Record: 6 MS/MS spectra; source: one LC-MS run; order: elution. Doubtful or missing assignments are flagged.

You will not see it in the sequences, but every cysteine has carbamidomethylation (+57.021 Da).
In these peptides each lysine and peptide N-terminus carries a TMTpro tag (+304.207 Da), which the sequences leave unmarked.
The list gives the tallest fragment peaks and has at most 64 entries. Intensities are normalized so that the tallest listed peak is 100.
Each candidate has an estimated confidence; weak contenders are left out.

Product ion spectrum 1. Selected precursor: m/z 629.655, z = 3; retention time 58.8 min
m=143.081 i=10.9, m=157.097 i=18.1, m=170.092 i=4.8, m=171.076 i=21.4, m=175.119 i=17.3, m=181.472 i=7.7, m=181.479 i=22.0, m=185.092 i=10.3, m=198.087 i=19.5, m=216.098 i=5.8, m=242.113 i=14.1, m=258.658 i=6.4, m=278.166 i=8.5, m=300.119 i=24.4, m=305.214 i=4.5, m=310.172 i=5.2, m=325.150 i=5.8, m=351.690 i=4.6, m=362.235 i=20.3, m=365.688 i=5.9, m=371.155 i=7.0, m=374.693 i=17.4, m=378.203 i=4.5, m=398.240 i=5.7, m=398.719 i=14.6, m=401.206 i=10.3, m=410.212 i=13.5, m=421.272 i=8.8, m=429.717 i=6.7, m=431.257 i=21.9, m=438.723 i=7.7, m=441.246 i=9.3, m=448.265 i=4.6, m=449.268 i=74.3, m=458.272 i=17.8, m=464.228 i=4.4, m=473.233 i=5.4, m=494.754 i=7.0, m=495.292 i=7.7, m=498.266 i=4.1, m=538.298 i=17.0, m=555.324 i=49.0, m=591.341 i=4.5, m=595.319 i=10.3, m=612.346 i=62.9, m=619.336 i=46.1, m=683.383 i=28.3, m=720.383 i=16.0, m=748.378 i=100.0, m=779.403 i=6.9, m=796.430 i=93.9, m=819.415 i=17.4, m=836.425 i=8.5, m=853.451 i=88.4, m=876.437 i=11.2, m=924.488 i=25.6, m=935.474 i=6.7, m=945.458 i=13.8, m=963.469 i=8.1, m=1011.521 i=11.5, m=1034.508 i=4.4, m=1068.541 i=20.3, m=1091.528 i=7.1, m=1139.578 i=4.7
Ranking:
- GSP[Oxidation]GEAGSAGP[Oxidation]AGPP[Oxidation]GLR: moderate
Observed mass: 1885.943 Da
Marked peaks:
- 143.081: internal P[Oxidation]G-CO
- 157.097: internal P[Oxidation]A-CO
- 171.076: internal P[Oxidation]G
- 175.119: y1
- 185.092: internal P[Oxidation]A
- 198.087: internal AGS-H2O
- 216.098: internal AGS
- 242.113: internal AGP[Oxidation]
- 278.166: y5 2+
- 300.119: internal P[Oxidation]GE
- 305.214: cleaved tag
- 325.150: internal GPP[Oxidation]G
- 362.235: b1
- 371.155: internal P[Oxidation]GEA
- 398.719: y8 2+
- 421.272: a2
- 431.257: b2-H2O
- 441.246: y4-NH3
- 449.268: b2
- 458.272: y4
- 538.298: y5-NH3
- 555.324: y5
- 591.341: a4
- 595.319: y6-NH3
- 612.346: y6
- 619.336: b4
- 683.383: y7
- 720.383: a5
- 748.378: b5
- 779.403: y8-NH3
- 796.430: y8
- 819.415: b6
- 836.425: y9-NH3
- 853.451: y9
- 876.437: b7
- 924.488: y10
- 935.474: a8
- 945.458: b8-H2O
- 963.469: b8
- 1011.521: y11
- 1034.508: b9
- 1068.541: y12
- 1091.528: b10
- 1139.578: y13

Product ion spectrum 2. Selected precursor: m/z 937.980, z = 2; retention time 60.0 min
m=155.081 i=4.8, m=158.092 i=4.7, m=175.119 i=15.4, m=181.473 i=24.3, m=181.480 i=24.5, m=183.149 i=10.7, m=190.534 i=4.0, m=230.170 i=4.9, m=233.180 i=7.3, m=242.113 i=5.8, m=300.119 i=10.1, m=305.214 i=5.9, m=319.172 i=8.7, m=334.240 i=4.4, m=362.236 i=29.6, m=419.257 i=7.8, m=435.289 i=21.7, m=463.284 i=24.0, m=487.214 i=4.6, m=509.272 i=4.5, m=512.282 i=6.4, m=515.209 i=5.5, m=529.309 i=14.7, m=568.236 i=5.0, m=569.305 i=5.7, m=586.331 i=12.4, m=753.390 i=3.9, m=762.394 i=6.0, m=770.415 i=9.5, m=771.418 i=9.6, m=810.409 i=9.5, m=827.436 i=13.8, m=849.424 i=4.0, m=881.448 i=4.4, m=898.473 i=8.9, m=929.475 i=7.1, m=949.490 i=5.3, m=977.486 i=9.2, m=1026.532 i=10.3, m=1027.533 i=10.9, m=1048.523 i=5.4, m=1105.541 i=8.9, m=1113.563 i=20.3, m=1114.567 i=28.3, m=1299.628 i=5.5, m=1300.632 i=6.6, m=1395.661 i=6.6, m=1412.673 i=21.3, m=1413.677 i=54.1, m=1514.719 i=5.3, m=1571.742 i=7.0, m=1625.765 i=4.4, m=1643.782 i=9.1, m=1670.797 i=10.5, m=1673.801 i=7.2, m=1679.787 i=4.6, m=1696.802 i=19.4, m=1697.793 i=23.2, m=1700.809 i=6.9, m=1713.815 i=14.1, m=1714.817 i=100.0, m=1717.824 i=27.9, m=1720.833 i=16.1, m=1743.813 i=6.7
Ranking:
- GTP[Oxidation]GESGAAGPSGPIGSR: high
Molecular formula: C71[13C]7H128N22[15N]2O29; Monoisotopic mass: 1873.9455 Da; From protein: Collagen alpha-2(I) chain (Col1a2, Q01149); Observed mass: 1873.945 Da
Marked peaks:
- 158.092: y1-NH3
- 175.119: y1
- 242.113: internal GPS
- 300.119: internal P[Oxidation]GE
- 305.214: cleaved tag
- 319.172: y3
- 334.240: a1
- 362.236: b1
- 435.289: a2
- 463.284: b2
- 509.272: internal PSGPIG
- 512.282: y5-NH3
- 515.209: internal P[Oxidation]GESGA
- 529.309: y5
- 569.305: y6-NH3
- 586.331: y6
- 753.390: y8-NH3
- 762.394: b5
- 770.415: y8
- 810.409: y9-NH3
- 827.436: y9
- 849.424: b6
- 881.448: y10-NH3
- 898.473: y10
- 949.490: a8
- 977.486: b8
- 1026.532: y12
- 1027.533: y12 iso1
- 1048.523: b9
- 1105.541: b10
- 1113.563: y13
- 1299.628: y15
- 1300.632: y15 iso1
- 1395.661: y16-NH3
- 1412.673: y16

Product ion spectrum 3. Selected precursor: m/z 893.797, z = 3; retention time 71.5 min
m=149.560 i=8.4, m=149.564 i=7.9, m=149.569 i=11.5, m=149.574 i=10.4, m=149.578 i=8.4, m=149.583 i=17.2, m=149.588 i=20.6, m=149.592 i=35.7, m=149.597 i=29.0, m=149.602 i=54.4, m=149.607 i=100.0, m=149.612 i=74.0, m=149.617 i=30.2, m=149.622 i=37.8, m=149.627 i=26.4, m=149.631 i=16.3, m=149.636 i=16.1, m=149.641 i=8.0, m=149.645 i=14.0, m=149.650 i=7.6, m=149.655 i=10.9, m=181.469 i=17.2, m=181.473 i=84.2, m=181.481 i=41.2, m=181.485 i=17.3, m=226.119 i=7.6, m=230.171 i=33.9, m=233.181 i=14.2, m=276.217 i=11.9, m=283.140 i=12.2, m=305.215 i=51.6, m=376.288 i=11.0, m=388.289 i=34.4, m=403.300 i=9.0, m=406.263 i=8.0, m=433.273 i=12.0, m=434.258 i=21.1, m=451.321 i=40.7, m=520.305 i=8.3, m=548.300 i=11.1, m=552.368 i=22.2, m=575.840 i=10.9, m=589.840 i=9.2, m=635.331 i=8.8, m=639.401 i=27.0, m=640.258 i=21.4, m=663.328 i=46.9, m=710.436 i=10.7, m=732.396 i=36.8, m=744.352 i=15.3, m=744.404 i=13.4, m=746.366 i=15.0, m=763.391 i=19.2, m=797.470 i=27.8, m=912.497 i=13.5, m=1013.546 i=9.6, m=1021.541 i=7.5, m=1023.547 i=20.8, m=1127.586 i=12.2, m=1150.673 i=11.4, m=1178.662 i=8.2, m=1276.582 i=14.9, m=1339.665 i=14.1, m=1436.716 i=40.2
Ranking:
- ENDM[Oxidation]KPPDNTDSASTK as its M+1 isotope: very high
Molecular formula: C93[13C]21H187N23[15N]6O41S; Monoisotopic mass: 2677.3687 Da; From protein: G protein-regulated inducer of neurite outgrowth 1 (Gprin1, Q3UNH4); Observed mass: 2678.369 Da (M+1 peak)
Marked peaks:
- 305.215: cleaved tag
- 406.263: a1
- 434.258: b1
- 451.321: y1
- 520.305: a2
- 548.300: b2
- 552.368: y2
- 635.331: a3
- 639.401: y3
- 640.258: internal PPDNTD
- 663.328: b3
- 710.436: y4
- 746.366: b4-CH4SO
- 797.470: y5
- 912.497: y6
- 1013.546: y7
- 1127.586: y8
- 1178.662: b5-CH4SO
- 1339.665: y10
- 1436.716: y11

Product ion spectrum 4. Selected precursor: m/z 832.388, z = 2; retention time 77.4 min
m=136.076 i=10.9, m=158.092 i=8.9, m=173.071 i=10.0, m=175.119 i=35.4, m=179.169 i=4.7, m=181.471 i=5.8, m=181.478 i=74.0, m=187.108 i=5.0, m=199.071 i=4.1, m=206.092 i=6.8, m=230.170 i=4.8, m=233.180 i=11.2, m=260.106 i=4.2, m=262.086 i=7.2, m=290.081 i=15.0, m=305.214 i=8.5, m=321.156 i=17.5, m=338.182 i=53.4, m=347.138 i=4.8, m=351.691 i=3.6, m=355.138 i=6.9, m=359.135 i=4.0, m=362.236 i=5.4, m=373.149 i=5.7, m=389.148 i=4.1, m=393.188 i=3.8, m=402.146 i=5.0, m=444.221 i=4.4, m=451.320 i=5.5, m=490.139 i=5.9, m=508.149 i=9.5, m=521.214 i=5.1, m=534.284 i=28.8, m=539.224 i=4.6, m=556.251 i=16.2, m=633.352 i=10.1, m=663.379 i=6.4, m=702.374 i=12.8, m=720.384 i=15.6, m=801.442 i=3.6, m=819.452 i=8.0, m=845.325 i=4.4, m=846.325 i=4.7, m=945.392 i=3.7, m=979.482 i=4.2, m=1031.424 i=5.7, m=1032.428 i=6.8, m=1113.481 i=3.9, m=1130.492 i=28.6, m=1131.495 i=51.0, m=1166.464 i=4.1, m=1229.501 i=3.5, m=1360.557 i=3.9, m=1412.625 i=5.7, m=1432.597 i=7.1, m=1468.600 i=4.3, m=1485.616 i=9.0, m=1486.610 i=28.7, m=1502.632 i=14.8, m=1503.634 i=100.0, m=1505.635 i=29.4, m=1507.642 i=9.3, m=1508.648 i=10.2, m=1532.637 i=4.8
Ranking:
- GGDVSVCEW[Dioxidation]YR: high
Molecular formula: C65[13C]7H107N17[15N]2O24S; Monoisotopic mass: 1662.7633 Da; From protein: Cytochrome c oxidase subunit 6B1 (Cox6b1, P56391); Observed mass: 1662.761 Da
Marked peaks:
- 136.076: Imm-Y
- 158.092: y1-NH3
- 175.119: y1
- 305.214: cleaved tag
- 321.156: y2-NH3
- 338.182: y2
- 347.138: internal SVC
- 362.236: b1
- 389.148: internal VCE
- 490.139: internal CEW[Dioxidation]-H2O
- 508.149: internal CEW[Dioxidation]
- 534.284: b3
- 539.224: y3-NH3
- 556.251: y3
- 633.352: b4
- 702.374: b5-H2O
- 720.384: b5
- 801.442: b6-H2O
- 819.452: b6
- 845.325: y5
- 846.325: y5 iso1
- 979.482: b7
- 1031.424: y7
- 1032.428: y7 iso1
- 1130.492: y8

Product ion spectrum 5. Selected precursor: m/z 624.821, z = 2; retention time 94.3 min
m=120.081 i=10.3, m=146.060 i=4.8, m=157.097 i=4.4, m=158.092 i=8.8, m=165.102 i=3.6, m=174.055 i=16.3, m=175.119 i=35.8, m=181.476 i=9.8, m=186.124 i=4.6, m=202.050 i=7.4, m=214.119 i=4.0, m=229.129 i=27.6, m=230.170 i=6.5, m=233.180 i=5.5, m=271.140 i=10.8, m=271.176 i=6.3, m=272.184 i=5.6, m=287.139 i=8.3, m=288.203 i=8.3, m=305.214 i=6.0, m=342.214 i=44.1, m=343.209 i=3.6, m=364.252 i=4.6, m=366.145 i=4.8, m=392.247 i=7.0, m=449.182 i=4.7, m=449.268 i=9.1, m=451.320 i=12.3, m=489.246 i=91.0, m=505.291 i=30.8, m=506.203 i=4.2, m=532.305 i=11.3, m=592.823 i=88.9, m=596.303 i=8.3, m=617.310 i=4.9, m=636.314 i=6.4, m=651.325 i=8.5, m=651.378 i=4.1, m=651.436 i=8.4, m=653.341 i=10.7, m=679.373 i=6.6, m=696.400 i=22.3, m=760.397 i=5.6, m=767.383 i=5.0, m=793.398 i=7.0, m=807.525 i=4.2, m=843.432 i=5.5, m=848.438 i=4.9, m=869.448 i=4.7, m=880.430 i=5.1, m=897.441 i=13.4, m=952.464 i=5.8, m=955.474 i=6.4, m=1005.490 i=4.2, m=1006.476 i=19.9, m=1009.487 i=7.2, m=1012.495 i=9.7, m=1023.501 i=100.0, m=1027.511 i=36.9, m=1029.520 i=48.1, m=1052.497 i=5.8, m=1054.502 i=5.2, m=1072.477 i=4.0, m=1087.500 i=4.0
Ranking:
- SGM[Oxidation]FW[Dioxidation]LR: high
Molecular formula: C50[13C]7H86N12[15N]2O15S; Monoisotopic mass: 1247.6293 Da; Observed mass: 1247.627 Da
Marked peaks:
- 120.081: Imm-F
- 158.092: y1-NH3
- 175.119: y1
- 271.176: y2-NH3
- 288.203: y2
- 305.214: cleaved tag
- 364.252: a1
- 392.247: b1
- 449.268: b2
- 489.246: y3-NH3
- 532.305: b3-CH4SO
- 592.823: p-CH4SO 2+
- 596.303: b3
- 636.314: y4-NH3
- 653.341: y4
- 679.373: b4-CH4SO
- 793.398: y6-CH4SO
- 897.441: b5-CH4SO

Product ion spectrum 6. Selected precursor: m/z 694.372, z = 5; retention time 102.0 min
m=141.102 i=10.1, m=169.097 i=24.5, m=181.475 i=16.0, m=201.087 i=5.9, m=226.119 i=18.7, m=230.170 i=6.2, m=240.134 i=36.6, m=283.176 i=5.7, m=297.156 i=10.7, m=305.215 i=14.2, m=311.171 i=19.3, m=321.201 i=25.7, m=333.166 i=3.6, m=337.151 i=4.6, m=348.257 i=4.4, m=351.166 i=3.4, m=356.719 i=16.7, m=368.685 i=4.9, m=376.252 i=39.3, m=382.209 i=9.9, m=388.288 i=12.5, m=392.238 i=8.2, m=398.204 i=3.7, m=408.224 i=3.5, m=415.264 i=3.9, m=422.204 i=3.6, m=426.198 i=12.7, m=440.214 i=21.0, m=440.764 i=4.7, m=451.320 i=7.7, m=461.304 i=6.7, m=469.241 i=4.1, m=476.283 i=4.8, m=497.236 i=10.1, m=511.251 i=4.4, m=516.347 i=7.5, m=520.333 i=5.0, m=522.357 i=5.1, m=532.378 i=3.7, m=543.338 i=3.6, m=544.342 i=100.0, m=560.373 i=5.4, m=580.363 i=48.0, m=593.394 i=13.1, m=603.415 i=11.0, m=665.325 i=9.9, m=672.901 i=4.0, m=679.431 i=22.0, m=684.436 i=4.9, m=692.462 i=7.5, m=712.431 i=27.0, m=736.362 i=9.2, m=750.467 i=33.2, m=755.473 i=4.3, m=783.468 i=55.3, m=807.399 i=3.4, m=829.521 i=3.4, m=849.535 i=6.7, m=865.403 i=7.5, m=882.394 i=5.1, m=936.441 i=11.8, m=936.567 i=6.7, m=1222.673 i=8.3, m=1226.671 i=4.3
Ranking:
- APAPAAPAAAEPQAEAPAAAASSEQSVAVKE as its M+1 isotope: high
Molecular formula: C138[13C]14H246N36[15N]4O51; Monoisotopic mass: 3465.8237 Da; From protein: Brain acid soluble protein 1 (Basp1, Q91XV3); Observed mass: 3466.824 Da (M+1 peak)
Marked peaks:
- 141.102: internal PA-CO
- 169.097: internal PA
- 201.087: internal AE
- 226.119: internal PQ
- 240.134: internal APA
- 297.156: internal PQA
- 305.215: cleaved tag
- 311.171: internal APAA
- 348.257: a1
- 376.252: b1
- 382.209: internal PAAAA
- 408.224: internal PAPAA
- 426.198: internal AEPQ
- 440.214: internal PAAAE
- 469.241: internal PAAAAS
- 497.236: internal PQAEA
- 516.347: a3
- 532.378: internal VK
- 544.342: b3
- 580.363: y2
- 603.415: internal AVK
- 679.431: y3
- 684.436: a5
- 712.431: b5
- 750.467: y4
- 755.473: a6
- 783.468: b6
- 849.535: y5
- 936.567: y6
- 1222.673: b11

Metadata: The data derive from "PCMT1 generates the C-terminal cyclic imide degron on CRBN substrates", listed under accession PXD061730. The study's record names Homo sapiens and Mus musculus. The protease used was trypsin. The measurements used Orbitrap Eclipse as the mass spectrometer and HCD for fragmentation.